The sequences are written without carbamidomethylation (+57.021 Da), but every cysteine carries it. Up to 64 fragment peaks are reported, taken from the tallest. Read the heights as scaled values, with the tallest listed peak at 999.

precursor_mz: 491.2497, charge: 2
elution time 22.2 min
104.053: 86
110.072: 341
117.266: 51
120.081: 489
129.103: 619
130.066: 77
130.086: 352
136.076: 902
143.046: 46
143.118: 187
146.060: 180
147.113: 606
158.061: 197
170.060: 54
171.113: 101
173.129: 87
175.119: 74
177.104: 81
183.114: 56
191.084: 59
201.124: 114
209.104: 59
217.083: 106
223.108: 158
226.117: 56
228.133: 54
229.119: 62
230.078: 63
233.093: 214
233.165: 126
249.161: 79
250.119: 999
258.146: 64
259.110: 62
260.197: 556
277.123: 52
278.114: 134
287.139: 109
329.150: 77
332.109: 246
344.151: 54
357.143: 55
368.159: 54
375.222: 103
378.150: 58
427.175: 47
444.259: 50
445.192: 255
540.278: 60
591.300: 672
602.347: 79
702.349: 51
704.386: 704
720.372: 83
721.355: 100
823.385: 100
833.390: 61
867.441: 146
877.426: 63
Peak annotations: a2+ (250.119), immonium Y (136.076), y6+ (704.386), y5+ (591.300), y1-H2O+ (129.103), y1+ (147.113), y2+ (260.197), y1-NH3+ (130.086), LSED internal (445.192), SED internal (332.109), y7+ (867.441), b2+ (278.114), LS internal (201.124), SE internal (217.083), y3+ (375.222), LS-CO internal (173.129), DI internal (229.119), LS-H2O internal (183.114)
Leading candidate: NYLSEDIK (high, 99%)
Modifications: none
Calculated mass: 980.4815 Da
Precursor mass error: +3.4 ppm
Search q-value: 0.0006
Stretches of unproven order: S4-E5

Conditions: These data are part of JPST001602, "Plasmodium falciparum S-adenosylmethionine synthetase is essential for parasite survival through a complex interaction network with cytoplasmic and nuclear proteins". Conditions of this sample: organism: Plasmodium falciparum; strain: NF54; extract: streptavidin pull-down of biotinylated proteins; method: nanoLC-MS/MS Orbitrap Exploris 480 DDA positive mode. Proteins were subjected to digestion with trypsin. The experiment used HCD for fragmentation.